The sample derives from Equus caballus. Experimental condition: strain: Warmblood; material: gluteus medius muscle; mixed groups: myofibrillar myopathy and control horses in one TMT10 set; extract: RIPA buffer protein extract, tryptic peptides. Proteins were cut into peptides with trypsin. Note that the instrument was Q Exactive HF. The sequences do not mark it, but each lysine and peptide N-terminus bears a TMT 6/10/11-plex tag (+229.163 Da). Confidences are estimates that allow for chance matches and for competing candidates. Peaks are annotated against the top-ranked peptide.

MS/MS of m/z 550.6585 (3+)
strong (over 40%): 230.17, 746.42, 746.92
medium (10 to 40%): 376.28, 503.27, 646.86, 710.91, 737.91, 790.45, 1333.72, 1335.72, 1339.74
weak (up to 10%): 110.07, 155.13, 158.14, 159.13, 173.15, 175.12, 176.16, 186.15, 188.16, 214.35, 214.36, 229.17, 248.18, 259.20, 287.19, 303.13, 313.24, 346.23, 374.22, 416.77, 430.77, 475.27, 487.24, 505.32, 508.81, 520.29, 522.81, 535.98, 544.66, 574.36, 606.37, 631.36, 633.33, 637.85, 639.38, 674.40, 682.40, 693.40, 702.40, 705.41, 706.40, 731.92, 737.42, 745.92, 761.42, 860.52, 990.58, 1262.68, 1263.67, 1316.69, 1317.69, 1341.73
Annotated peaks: whole tag 230.17 | a1 259.20 | b1 287.19 | a2 346.23 | b2 374.22 | y1 376.28 | b4(2+) 430.77 | a3 475.27 | b3 503.27 | y2 505.32 | b6(2+) 522.81 | parent-H2O(3+) 544.66 | y6(2+) 574.36 | y3 606.37 | b8(2+) 637.85 | y8(2+) 682.40 | y4 693.40 | y5 790.45 | b4 860.52
First choice: GSEKPSTEK
Confidence: almost certain
PTMs: only the fixed ones; Calculated monoisotopic mass: 1648.9604 Da; Bonds covered: 8 of 8; Species: Equus caballus; Measured neutral mass: 1648.954 Da; Residues whose order the peaks leave open: none